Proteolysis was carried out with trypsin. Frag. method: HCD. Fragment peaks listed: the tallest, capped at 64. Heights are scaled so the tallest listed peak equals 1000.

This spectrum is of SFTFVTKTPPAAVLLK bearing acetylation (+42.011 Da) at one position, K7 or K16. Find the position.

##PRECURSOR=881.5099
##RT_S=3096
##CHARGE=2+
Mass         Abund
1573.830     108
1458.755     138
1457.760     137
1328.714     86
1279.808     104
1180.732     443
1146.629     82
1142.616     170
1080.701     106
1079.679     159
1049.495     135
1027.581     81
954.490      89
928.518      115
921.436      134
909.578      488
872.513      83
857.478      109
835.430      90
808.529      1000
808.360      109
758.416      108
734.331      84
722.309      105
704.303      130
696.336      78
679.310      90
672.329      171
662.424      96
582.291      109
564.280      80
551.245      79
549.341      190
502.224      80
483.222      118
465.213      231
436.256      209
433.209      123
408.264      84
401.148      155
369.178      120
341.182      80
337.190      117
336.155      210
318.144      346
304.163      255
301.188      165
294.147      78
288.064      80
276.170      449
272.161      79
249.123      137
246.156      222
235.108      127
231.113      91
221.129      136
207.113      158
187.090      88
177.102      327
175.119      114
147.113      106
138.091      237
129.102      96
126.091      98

Answer: K7 (SFTFVTK(+42.01)TPPAAVLLK). The fragment evidence, y1 at 147.113, y8 at 808.529 and y9 at 909.578, agrees with K7 but not with K16.

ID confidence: 90%
Assignments: imm. K(ac)-NH3 at 126.091 | y1-H2O at 129.102 | y1 at 147.113 | a2 at 207.113 | b2 at 235.108 | b3-H2O at 318.144 | b3 at 336.155 | int PPAAV at 436.256 | b4-H2O at 465.213 | b4 at 483.222 | int PPAAVL at 549.341 | b5-H2O at 564.280 | b5 at 582.291 | y8 at 808.529 | b7-H2O at 835.430 | precursor-H2O++ at 872.513 | y9 at 909.578 | b8 at 954.490 | y10 at 1079.679 | y11 at 1180.732 | y12 at 1279.808